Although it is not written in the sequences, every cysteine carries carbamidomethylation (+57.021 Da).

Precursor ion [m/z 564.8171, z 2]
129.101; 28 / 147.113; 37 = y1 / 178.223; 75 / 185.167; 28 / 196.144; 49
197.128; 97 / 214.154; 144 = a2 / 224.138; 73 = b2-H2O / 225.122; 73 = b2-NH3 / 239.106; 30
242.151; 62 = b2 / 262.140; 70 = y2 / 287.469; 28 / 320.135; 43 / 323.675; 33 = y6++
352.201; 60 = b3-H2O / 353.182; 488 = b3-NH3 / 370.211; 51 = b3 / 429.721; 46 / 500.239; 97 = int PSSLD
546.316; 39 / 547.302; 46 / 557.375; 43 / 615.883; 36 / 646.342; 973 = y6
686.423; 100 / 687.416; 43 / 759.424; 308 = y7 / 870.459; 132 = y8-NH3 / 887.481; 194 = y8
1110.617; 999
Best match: QLQLPSSLDK
Certainty: very high
Mods: none | Chemical formula: C49H85N13O17 | Calculated mass: 1127.6186 Da | Error: +0.9 ppm | Share of listed intensity explained: 62% | Backbone bonds with an ion: 5 of 9 | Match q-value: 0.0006 | Observed mass: 1127.620 Da

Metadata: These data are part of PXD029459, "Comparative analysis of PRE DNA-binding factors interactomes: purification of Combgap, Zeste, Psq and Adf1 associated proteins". Sampled organism(s): Drosophila melanogaster. Digestion protease: trypsin. The mass spectrometer used for acquisition was Orbitrap Fusion Lumos.